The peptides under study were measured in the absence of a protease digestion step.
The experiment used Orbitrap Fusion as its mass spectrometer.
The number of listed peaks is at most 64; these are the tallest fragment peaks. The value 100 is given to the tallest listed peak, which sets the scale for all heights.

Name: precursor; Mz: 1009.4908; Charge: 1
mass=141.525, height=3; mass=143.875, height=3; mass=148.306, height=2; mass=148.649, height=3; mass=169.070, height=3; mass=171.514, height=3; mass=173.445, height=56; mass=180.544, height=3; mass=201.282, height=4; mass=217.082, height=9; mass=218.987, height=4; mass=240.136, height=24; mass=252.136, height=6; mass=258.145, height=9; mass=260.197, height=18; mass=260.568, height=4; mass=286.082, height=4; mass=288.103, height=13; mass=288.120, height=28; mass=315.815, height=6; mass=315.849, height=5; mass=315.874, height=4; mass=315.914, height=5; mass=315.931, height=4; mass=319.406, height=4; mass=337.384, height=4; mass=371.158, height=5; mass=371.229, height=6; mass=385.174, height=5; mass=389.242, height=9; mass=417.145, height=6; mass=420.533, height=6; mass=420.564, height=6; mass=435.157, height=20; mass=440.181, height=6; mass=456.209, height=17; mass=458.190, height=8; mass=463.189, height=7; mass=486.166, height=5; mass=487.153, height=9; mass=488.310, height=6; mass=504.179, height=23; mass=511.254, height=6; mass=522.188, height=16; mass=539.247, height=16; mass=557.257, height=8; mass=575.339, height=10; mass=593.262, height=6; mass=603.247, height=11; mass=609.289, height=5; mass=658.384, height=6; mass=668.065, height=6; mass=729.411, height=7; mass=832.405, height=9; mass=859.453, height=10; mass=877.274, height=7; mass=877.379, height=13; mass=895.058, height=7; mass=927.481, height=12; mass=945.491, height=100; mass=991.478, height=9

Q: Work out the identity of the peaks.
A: 260.197 y2, 389.242 y3, 488.310 y4, 575.339 y5, 217.082 b2, 288.120 b3, 435.157 b4, 522.188 b5, 371.229 y3-H2O, 658.384 y6-CH4SO, 729.411 y7-CH4SO, 371.158 b4-CH4SO, 417.145 b4-H2O, 458.190 b5-CH4SO, 504.179 b5-H2O, 557.257 b6-CH4SO, 603.247 b6-H2O, 945.491 p-CH4SO, 991.478 p-H2O, 463.189 int(M[+15.9949]SVE)

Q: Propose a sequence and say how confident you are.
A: SEAM[+15.9949]SVEKI (prob. 99%)

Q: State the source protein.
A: Parafibromin (CDC73, Q6P1J9), residues 174 to 182.

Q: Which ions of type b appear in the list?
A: b2, b3, b4 and b5.

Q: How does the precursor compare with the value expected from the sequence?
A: Calculation gives m/z 1009.4870, hence an error of +3.7 ppm.

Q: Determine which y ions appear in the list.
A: y2, y3, y4 and y5.